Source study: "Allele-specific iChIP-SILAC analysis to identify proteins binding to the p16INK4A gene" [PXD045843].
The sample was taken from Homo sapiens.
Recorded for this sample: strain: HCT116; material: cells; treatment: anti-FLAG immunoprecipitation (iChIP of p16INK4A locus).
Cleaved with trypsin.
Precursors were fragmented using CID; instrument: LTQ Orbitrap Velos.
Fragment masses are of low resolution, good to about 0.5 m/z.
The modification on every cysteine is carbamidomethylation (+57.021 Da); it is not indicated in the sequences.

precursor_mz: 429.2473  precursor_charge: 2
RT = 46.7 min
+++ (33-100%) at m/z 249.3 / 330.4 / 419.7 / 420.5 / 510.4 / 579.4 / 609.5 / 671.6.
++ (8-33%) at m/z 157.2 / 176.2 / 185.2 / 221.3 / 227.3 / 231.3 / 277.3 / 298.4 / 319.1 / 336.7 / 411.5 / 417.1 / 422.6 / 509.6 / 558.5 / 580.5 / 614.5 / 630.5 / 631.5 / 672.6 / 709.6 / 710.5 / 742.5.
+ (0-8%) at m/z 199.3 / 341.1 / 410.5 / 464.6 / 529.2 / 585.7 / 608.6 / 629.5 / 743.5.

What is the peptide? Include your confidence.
{"FTVPM(+15.99)LK(+6.02)": "90%"}

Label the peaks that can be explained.
mz,ion
510.4,y4
609.5,y5
710.5,y6
249.3,b2
231.3,b2-H2O
330.4,b3-H2O
221.3,a2
420.5,precursor-H2O++

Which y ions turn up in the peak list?
y4, y5 and y6.

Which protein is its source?
X-ray repair cross-complementing protein 6 (XRCC6, P12956), residues 576 to 582.